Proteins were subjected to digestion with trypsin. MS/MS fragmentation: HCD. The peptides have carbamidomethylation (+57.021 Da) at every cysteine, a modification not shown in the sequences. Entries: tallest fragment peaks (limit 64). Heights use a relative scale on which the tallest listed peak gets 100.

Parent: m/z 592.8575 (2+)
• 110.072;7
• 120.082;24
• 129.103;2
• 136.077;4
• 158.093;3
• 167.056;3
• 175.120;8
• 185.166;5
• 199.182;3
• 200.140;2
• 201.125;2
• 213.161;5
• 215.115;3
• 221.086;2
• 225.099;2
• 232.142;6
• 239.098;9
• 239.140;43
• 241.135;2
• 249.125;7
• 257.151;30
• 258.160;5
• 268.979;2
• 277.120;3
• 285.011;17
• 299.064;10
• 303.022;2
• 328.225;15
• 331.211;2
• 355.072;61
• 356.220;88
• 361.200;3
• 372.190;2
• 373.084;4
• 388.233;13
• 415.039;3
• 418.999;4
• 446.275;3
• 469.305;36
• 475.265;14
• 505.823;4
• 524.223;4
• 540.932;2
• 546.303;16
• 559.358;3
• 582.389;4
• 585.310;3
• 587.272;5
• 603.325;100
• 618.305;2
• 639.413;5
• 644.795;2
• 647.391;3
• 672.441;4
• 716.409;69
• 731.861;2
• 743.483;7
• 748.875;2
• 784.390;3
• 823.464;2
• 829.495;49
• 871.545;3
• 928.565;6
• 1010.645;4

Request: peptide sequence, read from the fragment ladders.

Precursor m/z 592.8575 at 2+ works out to 1183.700 Da neutral mass.

With water plus a proton (19.018) as the starting point, the y ladder from the C-terminus reads:
y1 175.120: +156.102 = R
y2 232.142: +57.022 = G
y3 331.211: +99.069 = V
y4 388.233: +57.022 = G
y5 475.265: +87.032 = S
y6 546.303: +71.038 = A
y7 603.325: +57.022 = G
y8 716.409: +113.084 = L/I
y9 829.495: +113.086 = L/I
y10 928.565: +99.070 = V
Subtracting the last y ion from MH+: 256.14 = a gap that may be K + Q (this step gives no order)

b ladder (N-terminus first), start = proton (1.007):
b2 257.151: +256.144 = a gap that may be K + Q (this step gives no order)
b3 356.220: +99.069 = V
b4 469.305: +113.085 = L/I
b5 582.389: +113.084 = L/I
b6 639.413: +57.024 = G

That gives <256.144>VLLGASGVGR; these steps do not settle the rest. L is written for L/I.

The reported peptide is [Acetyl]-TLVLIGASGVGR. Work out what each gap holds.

256.144 Da is [Acetyl]-TL, whose residues add up to 256.142.
Calculated mass 1183.692 Da; observed 1183.700 Da.

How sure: 0.99
Peak labels:
y(1)-NH3: 158.093
y(1): 175.120
int(LV-CO): 185.166
int(LV): 213.161
y(2)-NH3: 215.115
y(2): 232.142
b(2)-H2O: 239.140
b(2): 257.151
a(3): 328.225
y(3): 331.211
b(3): 356.220
y(4): 388.233
b(4): 469.305
y(5): 475.265
y(6): 546.303
b(5): 582.389
y(7)-H2O: 585.310
y(7): 603.325
b(6): 639.413
y(8): 716.409
y(9): 829.495
y(10): 928.565